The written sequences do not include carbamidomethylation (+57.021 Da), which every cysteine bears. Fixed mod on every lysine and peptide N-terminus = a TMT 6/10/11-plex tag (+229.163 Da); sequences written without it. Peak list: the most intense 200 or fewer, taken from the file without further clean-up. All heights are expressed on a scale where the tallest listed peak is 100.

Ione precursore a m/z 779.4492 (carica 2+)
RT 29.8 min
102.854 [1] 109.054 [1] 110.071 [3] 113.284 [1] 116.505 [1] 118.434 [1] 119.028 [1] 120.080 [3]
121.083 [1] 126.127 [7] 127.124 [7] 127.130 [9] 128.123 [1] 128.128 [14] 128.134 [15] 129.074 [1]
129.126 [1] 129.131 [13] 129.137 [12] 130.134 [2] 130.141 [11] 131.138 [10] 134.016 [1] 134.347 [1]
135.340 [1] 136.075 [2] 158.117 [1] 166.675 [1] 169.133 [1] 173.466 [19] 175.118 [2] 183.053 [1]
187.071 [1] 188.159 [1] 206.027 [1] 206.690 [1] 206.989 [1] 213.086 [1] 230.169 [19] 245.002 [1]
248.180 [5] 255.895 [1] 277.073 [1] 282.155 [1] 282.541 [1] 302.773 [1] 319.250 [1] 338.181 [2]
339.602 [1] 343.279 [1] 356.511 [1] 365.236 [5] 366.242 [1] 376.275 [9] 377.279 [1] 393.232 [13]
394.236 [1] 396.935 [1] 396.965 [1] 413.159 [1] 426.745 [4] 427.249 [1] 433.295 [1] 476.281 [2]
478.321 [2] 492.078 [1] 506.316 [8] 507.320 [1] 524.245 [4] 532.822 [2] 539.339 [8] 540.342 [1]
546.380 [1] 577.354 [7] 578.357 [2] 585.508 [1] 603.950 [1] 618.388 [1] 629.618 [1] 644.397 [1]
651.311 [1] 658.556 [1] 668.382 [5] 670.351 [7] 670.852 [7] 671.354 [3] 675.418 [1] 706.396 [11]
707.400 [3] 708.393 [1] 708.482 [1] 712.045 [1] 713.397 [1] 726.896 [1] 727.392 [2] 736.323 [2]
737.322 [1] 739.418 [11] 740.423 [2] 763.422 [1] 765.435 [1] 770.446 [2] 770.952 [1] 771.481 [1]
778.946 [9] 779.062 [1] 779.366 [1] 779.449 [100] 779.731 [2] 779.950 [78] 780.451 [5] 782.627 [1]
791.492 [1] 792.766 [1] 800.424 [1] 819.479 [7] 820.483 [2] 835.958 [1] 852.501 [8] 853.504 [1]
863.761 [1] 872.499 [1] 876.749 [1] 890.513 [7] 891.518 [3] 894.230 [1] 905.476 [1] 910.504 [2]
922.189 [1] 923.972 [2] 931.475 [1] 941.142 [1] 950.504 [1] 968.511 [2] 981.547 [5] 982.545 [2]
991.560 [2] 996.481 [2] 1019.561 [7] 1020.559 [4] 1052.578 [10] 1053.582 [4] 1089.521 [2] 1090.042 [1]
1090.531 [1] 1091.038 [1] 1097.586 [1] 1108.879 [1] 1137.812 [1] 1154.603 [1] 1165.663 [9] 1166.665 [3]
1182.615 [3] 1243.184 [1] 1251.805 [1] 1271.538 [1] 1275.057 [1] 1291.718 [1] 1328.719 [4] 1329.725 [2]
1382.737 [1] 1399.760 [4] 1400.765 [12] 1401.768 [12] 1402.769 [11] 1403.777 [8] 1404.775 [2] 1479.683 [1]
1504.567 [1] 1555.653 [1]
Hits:
1. YLAELAEYK (prob. 0.99)
Modified residues: only the fixed ones
Precursor mass error: -1.1 ppm
Protein: HMG box domain-containing protein (CTHT_0053790, G0SBJ4)
Organism: Chaetomium thermophilum
Observed mass: 1556.884 Da
Residues whose order the peaks leave open: none
Annotated peaks: 126.127 (reporter) | 127.124 (reporter) | 127.130 (reporter) | 128.123 (reporter) | 128.128 (reporter) | 128.134 (reporter) | 129.126 (reporter) | 129.131 (reporter) | 129.137 (reporter) | 130.134 (reporter) | 130.141 (reporter) | 131.138 (reporter) | 136.075 (imm. Y) | 230.169 (whole tag) | 365.236 (a(1)) | 366.242 (a(1)+i) | 376.275 (y(1)) | 377.279 (y(1)+i) | 393.232 (b(1)) | 394.236 (b(1)+i) | 478.321 (a(2)) | 506.316 (b(2)) | 507.320 (b(2)+i) | 539.339 (y(2)) | 540.342 (y(2)+i) | 577.354 (b(3)) | 578.357 (b(3)+i) | 668.382 (y(3)) | 706.396 (b(4)) | 707.400 (b(4)+i) | 739.418 (y(4)) | 740.423 (y(4)+i) | 770.446 (p-18^2) | 770.952 (p-18^2+i) | 779.449 (p^2) | 779.950 (p^2+i) | 780.451 (p^2+2i) | 819.479 (b(5)) | 820.483 (b(5)+i) | 852.501 (y(5)) | 853.504 (y(5)+i) | 872.499 (b(6)-18) | 890.513 (b(6)) | 891.518 (b(6)+i) | 981.547 (y(6)) | 982.545 (y(6)+i) | 991.560 (a(7)) | 1019.561 (b(7)) | 1020.559 (b(7)+i) | 1052.578 (y(7)) | 1053.582 (y(7)+i) | 1165.663 (y(8)) | 1166.665 (y(8)+i) | 1182.615 (b(8))

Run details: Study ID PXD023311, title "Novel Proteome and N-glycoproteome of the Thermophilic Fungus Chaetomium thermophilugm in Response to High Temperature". Biological source: Thermochaetoides thermophila. Recorded for this sample: strain: CGMCC 3.17990; material: mycelium; medium: CCM medium; time: 3 days growth; temperature: 30, 50 and 55 °C mixed in one TMT set; fraction: 3. Proteins were digested with trypsin. Acquisition details: instrument Q Exactive Plus, fragmentation HCD.